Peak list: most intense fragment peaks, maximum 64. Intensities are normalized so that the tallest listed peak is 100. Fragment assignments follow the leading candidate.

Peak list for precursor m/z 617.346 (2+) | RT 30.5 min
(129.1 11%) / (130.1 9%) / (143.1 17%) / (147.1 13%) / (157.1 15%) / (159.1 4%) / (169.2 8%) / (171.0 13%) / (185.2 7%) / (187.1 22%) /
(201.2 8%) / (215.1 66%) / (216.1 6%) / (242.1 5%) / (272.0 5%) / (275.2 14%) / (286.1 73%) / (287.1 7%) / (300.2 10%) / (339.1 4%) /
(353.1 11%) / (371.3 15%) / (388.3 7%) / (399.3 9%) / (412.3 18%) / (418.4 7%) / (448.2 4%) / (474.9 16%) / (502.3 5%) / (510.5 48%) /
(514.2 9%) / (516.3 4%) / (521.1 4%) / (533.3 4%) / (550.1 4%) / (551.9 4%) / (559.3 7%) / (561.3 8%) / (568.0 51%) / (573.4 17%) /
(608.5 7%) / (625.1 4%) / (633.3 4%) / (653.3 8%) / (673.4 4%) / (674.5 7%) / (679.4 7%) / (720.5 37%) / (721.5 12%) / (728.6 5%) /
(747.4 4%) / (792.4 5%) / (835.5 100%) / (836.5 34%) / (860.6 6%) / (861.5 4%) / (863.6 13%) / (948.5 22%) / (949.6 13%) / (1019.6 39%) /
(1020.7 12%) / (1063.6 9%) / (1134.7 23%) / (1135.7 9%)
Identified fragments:
835.5 y7
286.1 b3
215.1 b2
568.0 y10++
510.5 y9++
1019.6 y9
720.5 y6
836.5 y7 13C
1134.7 y10
948.5 y8
187.1 a2
573.4 y5
474.9 y8++
371.3 a4 or y3-NH3
275.2 y2
949.6 y8 13C
147.1 y1
721.5 y6 13C
1020.7 y9 13C
129.1 y1-H2O
1135.7 y10 13C
399.3 b4
514.2 b5
388.3 y3
608.5 precursor-H2O++
418.4 y7++
502.3 y4
Candidates, best first:
#1 VDAIDFANLKK (confident)
Modified residues: none
Theoretical neutral mass: 1232.6765 Da
Intensity explained: 72%
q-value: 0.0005
Protein's organism: Ruminiclostridium cellulolyticum
Residues whose order the peaks leave open: none

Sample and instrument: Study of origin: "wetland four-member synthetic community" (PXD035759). The sample: organism: Ruminiclostridium cellulolyticum + Desulfovibrio vulgaris + Methanospirillum hungatei + Methanosaeta concilii; strain: H10 + Hildenborough + JF-1 + GP6; material: cells (quad-culture cell pellet); medium: modified VM medium with 10 g/L cellulose. enzyme=trypsin. The peptide ions were fragmented by HCD; the mass spectrometer was LTQ Orbitrap Elite. Expect fragment mass errors of up to 0.5 m/z.